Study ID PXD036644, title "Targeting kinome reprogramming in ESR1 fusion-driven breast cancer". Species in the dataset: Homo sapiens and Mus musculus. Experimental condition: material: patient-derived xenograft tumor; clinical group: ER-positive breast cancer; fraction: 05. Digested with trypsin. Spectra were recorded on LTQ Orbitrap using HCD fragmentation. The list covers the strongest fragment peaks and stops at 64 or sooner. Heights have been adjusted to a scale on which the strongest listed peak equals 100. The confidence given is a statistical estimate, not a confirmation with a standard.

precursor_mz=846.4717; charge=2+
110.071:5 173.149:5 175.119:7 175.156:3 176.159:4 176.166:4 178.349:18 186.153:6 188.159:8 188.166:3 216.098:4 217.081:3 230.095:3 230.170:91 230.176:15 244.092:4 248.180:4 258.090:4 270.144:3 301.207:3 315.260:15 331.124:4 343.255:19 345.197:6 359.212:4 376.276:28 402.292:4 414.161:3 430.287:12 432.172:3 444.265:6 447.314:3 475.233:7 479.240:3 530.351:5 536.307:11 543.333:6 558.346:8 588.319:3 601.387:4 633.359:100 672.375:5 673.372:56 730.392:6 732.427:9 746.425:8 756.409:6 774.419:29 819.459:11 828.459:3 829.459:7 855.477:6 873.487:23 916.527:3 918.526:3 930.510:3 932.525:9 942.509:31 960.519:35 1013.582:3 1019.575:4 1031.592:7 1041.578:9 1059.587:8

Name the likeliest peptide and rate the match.
1. [TMT6plex]-LSQDTVSVPC[Carbamidomethyl]K[TMT6plex] (very high)

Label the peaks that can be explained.
int(SQ) = 216.098 | int(DT) = 217.081 | int(PC[Carbamidomethyl]-CO) = 230.095 | intact tag = 230.170 | int(QD) = 244.092 | int(PC[Carbamidomethyl]) = 258.090 | a1 = 315.260 | int(SQD) = 331.124 | b1 = 343.255 | y1 = 376.276 | a2 = 402.292 | b2 = 430.287 | int(SQDT) = 432.172 | a3 = 530.351 | y2 = 536.307 | b3 = 558.346 | y3 = 633.359 | b4 = 673.372 | y4 = 732.427 | a5 = 746.425 | b5-H2O = 756.409 | b5 = 774.419 | y5 = 819.459 | b6-H2O = 855.477 | b6 = 873.487 | y6 = 918.526 | a7 = 932.525 | b7-H2O = 942.509 | b7 = 960.519 | y7 = 1019.575 | a8 = 1031.592 | b8-H2O = 1041.578 | b8 = 1059.587

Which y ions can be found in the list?
y1, y2, y3, y4, y5, y6 and y7.